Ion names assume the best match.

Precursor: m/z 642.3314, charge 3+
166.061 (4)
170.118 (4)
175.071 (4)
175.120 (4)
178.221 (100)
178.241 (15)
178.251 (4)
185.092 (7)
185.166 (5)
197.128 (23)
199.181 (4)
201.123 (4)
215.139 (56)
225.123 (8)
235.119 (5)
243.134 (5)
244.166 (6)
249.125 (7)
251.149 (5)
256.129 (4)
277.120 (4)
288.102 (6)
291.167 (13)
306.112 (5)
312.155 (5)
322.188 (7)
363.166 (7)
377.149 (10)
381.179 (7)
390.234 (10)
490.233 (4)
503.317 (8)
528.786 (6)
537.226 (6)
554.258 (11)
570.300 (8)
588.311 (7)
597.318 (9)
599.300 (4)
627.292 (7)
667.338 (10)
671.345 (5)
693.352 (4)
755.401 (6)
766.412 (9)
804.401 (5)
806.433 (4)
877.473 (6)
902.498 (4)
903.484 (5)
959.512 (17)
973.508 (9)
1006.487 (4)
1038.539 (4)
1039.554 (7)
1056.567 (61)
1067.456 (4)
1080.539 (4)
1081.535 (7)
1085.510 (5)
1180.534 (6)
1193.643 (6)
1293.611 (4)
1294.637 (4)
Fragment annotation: y3 +GSK at 291.167; y4 +V at 390.234; y5 +I at 503.317; y9 at 902.498; y10 +G at 959.512; y11 +P at 1056.567; y11 2+ at 528.786; y12 +H at 1193.643; y12 2+ at 597.318; b2 +EI at 243.134; y11-NH3 at 1039.554; y12-H2O 2+ at 588.311; b2-H2O at 225.123; b3-H2O at 312.155; a2 at 215.139; SSM-H2O internal at 288.102; SSM internal at 306.112; AIH internal at 322.188; SSMA internal at 377.149; PGGDNL internal at 554.258
Peptide matches:
- EISSMAIHPGGDNLIVGSK - highly likely, 90%
Modified residues: none; Elemental formula: C82H137N23O28S; Explained intensity: 43%; Bond coverage: 8 of 18; Neutral mass: 1923.972 Da; Stretches of unproven order: E1-I2, S3-I7, G11-L14, G17-K19

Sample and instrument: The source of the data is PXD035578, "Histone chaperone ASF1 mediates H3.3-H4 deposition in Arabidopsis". This sample is of Arabidopsis thaliana origin. Co-immunoprecipitation of epitope-tagged ASF1 from young inflorescences; urea digestion with Lys-C and trypsin; C18 desalting; 140 min nano-LC gradient on an in-house ReproSil C18 column; Orbitrap Fusion/Lumos MS/MS. Recorded for this sample: strain: Col-0; method: IP-MS, 140 min gradient, Orbitrap. Protein cleavage by trypsin. Tandem mass spectra were obtained by HCD.